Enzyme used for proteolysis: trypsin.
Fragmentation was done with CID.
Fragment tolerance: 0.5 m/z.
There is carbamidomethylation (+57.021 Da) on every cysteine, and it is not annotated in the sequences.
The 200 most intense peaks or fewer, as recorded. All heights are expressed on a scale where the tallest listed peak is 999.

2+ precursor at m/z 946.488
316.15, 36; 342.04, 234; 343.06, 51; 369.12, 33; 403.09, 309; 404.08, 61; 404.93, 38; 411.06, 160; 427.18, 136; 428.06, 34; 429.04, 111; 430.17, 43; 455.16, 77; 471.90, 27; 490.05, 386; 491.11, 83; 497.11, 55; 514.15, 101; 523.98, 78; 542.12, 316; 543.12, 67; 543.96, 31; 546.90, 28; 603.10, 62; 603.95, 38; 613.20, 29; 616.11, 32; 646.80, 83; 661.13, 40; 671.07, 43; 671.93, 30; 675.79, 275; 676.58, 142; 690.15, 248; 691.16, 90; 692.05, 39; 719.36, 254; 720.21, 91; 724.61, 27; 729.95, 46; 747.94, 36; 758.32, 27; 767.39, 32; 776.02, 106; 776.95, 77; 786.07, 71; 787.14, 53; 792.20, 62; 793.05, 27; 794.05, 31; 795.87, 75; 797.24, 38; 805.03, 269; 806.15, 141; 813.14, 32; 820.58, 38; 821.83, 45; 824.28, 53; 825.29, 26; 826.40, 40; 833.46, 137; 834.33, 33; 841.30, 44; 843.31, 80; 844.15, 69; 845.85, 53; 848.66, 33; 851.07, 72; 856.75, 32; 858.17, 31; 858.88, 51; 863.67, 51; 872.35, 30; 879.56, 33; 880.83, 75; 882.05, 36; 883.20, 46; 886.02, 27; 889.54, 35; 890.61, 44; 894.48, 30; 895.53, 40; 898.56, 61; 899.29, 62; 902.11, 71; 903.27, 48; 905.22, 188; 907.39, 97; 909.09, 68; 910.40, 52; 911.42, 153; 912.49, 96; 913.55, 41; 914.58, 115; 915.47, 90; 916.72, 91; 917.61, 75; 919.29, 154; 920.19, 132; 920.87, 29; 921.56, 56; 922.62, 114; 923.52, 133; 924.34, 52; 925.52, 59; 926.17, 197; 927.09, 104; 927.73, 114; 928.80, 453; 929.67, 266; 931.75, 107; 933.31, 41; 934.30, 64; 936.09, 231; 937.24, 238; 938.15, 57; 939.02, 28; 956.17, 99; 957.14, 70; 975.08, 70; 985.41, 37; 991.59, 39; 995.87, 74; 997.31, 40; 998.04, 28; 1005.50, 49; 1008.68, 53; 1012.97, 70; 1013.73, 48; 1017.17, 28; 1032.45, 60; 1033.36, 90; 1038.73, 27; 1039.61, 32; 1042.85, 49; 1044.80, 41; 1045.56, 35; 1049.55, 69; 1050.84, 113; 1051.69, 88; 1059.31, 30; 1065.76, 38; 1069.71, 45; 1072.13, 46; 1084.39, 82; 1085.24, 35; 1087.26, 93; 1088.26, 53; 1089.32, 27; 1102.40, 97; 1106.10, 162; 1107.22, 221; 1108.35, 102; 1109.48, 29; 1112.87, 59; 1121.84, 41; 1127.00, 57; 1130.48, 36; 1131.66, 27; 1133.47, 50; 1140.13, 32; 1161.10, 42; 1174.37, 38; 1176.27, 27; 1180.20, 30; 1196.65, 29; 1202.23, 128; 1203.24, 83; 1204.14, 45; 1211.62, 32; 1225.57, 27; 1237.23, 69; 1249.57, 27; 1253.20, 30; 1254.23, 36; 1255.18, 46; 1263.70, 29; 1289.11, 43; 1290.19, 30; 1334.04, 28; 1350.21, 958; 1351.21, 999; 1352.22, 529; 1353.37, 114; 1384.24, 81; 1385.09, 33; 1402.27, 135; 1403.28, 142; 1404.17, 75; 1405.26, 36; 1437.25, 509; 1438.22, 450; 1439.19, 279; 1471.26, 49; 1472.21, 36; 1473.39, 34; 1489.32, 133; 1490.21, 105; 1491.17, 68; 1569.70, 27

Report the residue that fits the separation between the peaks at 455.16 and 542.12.
Taking the difference yields 86.96, in agreement with serine (S), residue mass 87.03.

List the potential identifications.
LLDISPFGLMDSLSPMR
ID confidence: 99%

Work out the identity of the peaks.
b3 at 342.04; y3 at 403.09; y3 iso1 at 404.08; a4 at 427.18; b4 at 455.16; y4 at 490.05; y4 iso1 at 491.11; a5 at 514.15; b5-H2O at 523.98; b5 at 542.12; b5 iso1 at 543.12; y5 at 603.10; y12++ at 675.79; y6 at 690.15; y6 iso1 at 691.16; y13++ at 719.36; y7 at 805.03; y7 iso1 at 806.15; y15++ at 833.46; b8 at 843.31; y8 at 936.09; precursor-H2O++ at 937.24; b9 at 956.17; b9 iso1 at 957.14; b10 at 1087.26; y10 at 1106.10; b11 at 1202.23; b11 iso1 at 1203.24; y12 at 1350.21; y12 iso1 at 1351.21; y13 at 1437.25; y13 iso1 at 1438.22; b14 at 1489.32; b14 iso1 at 1490.21